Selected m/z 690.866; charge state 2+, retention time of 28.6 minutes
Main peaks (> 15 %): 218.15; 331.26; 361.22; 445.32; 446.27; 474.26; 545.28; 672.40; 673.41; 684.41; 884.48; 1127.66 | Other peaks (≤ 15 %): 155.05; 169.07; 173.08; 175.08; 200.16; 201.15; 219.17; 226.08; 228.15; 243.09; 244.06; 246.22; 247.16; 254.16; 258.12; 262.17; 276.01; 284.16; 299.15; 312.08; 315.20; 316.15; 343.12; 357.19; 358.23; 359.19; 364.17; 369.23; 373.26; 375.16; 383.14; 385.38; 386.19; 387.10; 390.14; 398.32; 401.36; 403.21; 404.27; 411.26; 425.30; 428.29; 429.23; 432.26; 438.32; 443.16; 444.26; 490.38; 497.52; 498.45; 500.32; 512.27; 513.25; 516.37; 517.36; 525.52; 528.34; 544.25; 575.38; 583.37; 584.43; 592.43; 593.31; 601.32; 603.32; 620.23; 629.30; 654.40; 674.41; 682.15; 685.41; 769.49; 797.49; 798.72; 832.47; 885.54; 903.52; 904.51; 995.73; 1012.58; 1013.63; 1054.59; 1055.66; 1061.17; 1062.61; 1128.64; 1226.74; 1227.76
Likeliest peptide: GPVDQSLTASIHR
Assignment confidence: very strong
Runners-up: none in contention
Modifications: none; Elemental formula: C58H97N19O20; Calculated mass: 1379.7157 Da; Bond coverage: 11 of 12; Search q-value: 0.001
Fragment ions:
155.05 → b2
175.08 → y1
254.16 → b3
312.08 → y2
369.23 → b4
425.30 → y3
512.27 → y4
583.37 → y5
684.41 → y6
685.41 → y6 isotope
797.49 → y7
884.48 → y8
885.54 → y8 isotope
1012.58 → y9
1013.63 → y9 isotope
1127.66 → y10
1128.64 → y10 isotope
1226.74 → y11
1227.76 → y11 isotope

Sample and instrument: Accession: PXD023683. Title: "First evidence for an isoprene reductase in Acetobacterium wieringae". Conditions of this sample: organism: enrichment culture (Acetobacterium wieringae and Comamonas sp.); material: cells; medium: H2/bicarbonate minimal medium; treatment: no isoprene; time: 10 days. The protease used was trypsin. The measurements used Orbitrap Fusion Lumos as the mass spectrometer and HCD for fragmentation. Low-resolution MS/MS; allow 0.5 m/z on fragment masses.